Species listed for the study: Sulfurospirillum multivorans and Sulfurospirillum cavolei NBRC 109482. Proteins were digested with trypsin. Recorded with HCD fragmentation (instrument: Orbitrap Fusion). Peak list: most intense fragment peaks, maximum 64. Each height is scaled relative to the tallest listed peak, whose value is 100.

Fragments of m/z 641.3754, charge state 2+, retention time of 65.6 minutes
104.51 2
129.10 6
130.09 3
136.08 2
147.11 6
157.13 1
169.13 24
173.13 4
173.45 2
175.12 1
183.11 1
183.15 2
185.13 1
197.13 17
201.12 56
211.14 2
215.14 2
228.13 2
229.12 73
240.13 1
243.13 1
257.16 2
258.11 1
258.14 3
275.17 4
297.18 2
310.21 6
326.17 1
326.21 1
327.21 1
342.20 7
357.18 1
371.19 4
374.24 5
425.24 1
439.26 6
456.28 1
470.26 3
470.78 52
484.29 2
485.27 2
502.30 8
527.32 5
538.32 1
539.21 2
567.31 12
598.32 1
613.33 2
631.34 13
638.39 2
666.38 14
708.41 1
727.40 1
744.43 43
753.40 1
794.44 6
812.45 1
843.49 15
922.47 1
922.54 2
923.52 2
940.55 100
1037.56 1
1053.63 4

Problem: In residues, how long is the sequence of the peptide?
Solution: Peptide length = 11 residues.

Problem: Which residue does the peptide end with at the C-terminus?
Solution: Lysine, written K.

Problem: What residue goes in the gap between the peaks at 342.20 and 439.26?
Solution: Observed 97.06, residue mass 97.05, matched to proline (P).

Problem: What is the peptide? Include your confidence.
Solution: DLLPVLEQVQK (secure, 99%)

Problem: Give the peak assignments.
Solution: 147.11 is y1; 275.17 is y2; 374.24 is y3; 502.30 is y4; 631.34 is y5; 744.43 is y6; 843.49 is y7; 940.55 is y8; 470.78 is y8^2; 1053.63 is y9; 527.32 is y9^2; 229.12 is b2; 342.20 is b3; 439.26 is b4; 538.32 is b5; 129.10 is y1-18; 130.09 is y1-17; 257.16 is y2-18; 258.14 is y2-17; 484.29 is y4-18; 485.27 is y4-17; 613.33 is y5-18; 727.40 is y6-17; 922.54 is y8-18; 923.52 is y8-17; 201.12 is a2; 169.13 is int. PV-28; 183.15 is int. LP-28; 197.13 is int. PV; 211.14 is int. LP; 215.14 is int. LE-28; 228.13 is int. QV; 243.13 is int. LE; 258.11 is int. EQ; 310.21 is int. LPV; 357.18 is int. EQV; 371.19 is int. LEQ; 470.26 is int. VLEQ; 567.31 is int. PVLEQ; 666.38 is int. PVLEQV

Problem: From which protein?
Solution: Chaperonin GroEL (groL, A0A2D3W6L4, Sulfurospirillum cavolei), residues 216 to 226 (shared; other genes: 1).

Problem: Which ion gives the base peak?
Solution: The peak at m/z 940.55 is the ion y8, which here means the last 8 residues (PVLEQVQK), charge 1+.

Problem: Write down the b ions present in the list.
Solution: b2, b3, b4 and b5.